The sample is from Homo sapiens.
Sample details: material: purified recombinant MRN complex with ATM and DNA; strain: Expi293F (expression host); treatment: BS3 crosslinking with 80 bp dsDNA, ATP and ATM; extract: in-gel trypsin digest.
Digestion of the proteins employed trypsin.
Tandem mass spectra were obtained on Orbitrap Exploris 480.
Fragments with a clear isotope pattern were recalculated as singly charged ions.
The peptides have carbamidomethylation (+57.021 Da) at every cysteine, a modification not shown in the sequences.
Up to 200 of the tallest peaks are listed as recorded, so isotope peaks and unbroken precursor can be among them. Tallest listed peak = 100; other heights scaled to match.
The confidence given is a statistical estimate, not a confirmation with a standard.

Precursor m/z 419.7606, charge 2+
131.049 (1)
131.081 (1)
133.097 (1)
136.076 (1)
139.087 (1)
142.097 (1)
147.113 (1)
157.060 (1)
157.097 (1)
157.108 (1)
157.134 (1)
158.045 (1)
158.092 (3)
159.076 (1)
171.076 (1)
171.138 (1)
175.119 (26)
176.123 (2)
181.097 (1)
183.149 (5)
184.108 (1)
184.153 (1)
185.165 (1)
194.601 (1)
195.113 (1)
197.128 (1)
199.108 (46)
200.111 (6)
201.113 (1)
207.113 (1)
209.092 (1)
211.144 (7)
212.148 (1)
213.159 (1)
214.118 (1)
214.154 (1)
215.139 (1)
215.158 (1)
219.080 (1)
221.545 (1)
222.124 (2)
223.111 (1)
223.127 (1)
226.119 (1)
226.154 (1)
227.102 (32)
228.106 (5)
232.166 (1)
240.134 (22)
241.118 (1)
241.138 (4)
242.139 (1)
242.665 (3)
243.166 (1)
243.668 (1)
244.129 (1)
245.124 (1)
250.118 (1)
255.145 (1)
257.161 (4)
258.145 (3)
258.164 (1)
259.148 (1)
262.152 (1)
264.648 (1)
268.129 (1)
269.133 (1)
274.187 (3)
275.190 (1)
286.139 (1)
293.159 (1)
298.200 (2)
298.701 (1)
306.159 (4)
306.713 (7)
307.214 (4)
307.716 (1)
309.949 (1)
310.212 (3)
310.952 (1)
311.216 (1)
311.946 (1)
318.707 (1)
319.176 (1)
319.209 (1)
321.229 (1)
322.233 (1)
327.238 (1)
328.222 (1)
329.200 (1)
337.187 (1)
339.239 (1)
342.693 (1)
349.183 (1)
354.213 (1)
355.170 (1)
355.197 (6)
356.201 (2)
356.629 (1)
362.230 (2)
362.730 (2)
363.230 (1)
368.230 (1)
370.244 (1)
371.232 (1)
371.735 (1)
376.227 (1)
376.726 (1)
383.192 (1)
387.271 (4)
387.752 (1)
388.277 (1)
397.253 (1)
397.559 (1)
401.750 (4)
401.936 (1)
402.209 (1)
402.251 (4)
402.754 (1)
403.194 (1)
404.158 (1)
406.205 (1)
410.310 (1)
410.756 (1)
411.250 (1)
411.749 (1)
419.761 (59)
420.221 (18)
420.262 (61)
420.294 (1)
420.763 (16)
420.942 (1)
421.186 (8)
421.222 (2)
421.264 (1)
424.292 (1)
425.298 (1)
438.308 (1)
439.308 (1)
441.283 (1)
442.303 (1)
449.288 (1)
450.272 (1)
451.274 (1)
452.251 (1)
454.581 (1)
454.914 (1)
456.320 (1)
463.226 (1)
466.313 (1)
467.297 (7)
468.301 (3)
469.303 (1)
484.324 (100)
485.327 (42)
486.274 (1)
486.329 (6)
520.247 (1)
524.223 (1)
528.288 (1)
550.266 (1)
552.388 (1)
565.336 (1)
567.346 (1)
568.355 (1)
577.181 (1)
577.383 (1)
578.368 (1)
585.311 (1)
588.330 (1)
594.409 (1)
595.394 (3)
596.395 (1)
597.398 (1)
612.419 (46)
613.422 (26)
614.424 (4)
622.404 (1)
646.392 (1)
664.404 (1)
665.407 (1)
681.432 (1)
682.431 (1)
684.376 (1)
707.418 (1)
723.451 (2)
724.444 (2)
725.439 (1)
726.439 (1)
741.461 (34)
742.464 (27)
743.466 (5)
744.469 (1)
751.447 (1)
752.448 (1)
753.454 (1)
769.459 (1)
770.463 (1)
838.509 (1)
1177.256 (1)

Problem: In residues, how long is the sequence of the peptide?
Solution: Number of residues: 7.

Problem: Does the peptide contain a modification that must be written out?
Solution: No modification to report.

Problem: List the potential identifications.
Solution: PEKPLVR
Probability correct: 99%
Alternative assignments: none in contention

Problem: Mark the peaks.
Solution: y1-18 157.108; y1-17 158.092; y1 175.119; y1 M+1 176.123; int(PL-28) 183.149; int(PL-28) M+1 184.153; int(LV-28) 185.165; a2 199.108; a2 M+1 200.111; a2 M+2 201.113; b2-18 209.092; int(PL) 211.144; int(PL) M+1 212.148; int(LV) 213.159; int(KP) 226.154; b2 227.102; b2 M+1 228.106; int(EK-18) 240.134; int(EK-18) M+1 241.138; int(EK-18) M+2 242.139; y4^2 242.665; y4^2 M+1 243.166; y4^2 M+2 243.668; y2-17 257.161; int(EK) 258.145; y2-17 M+1 258.164; int(EK) M+1 259.148; y2 274.187; y2 M+1 275.190; y5-17^2 298.200; y5-17^2 M+1 298.701; y5^2 306.713; y5^2 M+1 307.214; y5^2 M+2 307.716; int(PLV) 310.212; int(PLV) M+1 311.216; b3-18 337.187; int(KPL) 339.239; b3 355.197; b3 M+1 356.201; y6-18^2 362.230; y6-18^2 M+1 362.730; y6-18^2 M+2 363.230; y3-17 370.244; y6^2 371.232; y6^2 M+1 371.735; y3 387.271; y3 M+1 388.277; p-18^2 410.756; p-17^2 411.250; p-17^2 M+1 411.749; p^2 419.761; p^2 M+1 420.262; p^2 M+2 420.763; int(KPLV) 438.308; int(KPLV) M+1 439.308; b4 452.251; y4-18 466.313; y4-17 467.297; y4-17 M+1 468.301; y4-17 M+2 469.303; y4 484.324; y4 M+1 485.327; y4 M+2 486.329; b5 565.336; y5-17 595.394; y5-17 M+1 596.395; y5-17 M+2 597.398; y5 612.419; y5 M+1 613.422; y5 M+2 614.424; b6-18 646.392; b6 664.404; y6-18 723.451; y6 741.461; y6 M+1 742.464; y6 M+2 743.466; y6 M+3 744.469; p 838.509

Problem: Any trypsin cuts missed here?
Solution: Zero.

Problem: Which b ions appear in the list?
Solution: b2, b3, b4, b5 and b6.

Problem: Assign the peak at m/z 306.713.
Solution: mz=306.713; ion=y5^2; description=the last 5 residues (KPLVR), charge 2+

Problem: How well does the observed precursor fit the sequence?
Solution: From the calculated m/z, 419.7609, an error of -0.7 ppm follows.